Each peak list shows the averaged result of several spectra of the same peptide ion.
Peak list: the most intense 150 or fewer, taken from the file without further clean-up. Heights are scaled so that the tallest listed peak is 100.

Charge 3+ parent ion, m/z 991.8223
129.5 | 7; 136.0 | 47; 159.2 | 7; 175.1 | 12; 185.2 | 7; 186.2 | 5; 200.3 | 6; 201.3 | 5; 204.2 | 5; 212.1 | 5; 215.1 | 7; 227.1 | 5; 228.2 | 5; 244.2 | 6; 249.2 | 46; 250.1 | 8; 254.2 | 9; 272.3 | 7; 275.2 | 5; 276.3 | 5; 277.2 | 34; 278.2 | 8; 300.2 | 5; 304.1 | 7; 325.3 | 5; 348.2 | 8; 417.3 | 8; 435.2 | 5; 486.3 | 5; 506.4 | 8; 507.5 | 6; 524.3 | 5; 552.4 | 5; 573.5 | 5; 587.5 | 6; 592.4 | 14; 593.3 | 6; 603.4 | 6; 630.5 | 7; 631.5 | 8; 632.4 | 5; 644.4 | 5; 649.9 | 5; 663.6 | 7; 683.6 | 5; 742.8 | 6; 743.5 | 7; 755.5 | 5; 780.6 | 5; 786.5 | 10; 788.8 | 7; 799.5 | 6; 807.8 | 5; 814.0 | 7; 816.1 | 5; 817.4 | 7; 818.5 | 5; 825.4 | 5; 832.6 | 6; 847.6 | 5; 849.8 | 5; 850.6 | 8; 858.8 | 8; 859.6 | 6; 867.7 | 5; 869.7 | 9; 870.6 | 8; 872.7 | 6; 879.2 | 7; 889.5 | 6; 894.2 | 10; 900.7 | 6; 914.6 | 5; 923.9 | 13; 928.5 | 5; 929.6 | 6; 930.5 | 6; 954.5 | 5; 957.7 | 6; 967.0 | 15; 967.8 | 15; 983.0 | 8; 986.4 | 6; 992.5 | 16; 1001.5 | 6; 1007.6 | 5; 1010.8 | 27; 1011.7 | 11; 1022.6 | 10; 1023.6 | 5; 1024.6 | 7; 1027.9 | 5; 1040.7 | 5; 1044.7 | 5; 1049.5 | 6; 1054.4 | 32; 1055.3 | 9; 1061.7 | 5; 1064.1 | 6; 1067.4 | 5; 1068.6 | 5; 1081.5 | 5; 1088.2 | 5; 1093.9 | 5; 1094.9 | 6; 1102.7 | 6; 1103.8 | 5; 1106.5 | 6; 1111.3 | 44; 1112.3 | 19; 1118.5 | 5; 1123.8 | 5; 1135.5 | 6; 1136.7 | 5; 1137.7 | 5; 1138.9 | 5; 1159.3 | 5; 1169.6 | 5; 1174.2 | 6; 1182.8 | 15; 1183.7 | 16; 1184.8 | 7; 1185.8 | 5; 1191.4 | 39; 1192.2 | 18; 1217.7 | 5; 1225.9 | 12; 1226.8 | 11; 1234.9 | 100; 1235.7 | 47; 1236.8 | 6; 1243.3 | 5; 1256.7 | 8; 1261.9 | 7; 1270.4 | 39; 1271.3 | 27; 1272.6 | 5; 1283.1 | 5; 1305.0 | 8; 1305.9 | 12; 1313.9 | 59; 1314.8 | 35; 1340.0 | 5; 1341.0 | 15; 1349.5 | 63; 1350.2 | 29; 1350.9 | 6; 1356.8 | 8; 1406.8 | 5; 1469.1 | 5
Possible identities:
1. YLASASC[+57.0215]NSSSFTIWDVSQGLGTPIRR (confidence 0.99)
Mods: carbamidomethylation on C7
Formula: C129H201N37O42S
Calculated mass: 2972.4451 Da
Explained intensity: 41%
Bonds covered: 13 of 26
Order not fixed by the main ion series: Y1-L2, F12-D16, V17-Q19, G20-R26
Fragment matches: 175.1 y(1), 869.7 y(8), 1183.7 y(11), 592.4 y(11)^2+, 923.9 y(16)^2+, 967.0 y(17)^2+, 1010.8 y(18)^2+, 1054.4 y(19)^2+, 1111.3 y(20)^2+, 1191.4 y(21)^2+, 1234.9 y(22)^2+, 1270.4 y(23)^2+, 1313.9 y(24)^2+, 1349.5 y(25)^2+, 277.2 b(2), 348.2 b(3), 954.5 b(9), 417.3 b(4)-18, 1256.7 b(24)-18^2+, 249.2 a(2), 136.0 Y immonium, 159.2 W immonium, 1184.8 y(11) M+1

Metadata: Taxonomy: Zea mays. Fragmented by HCD. Expect fragment mass errors of up to 0.5 m/z.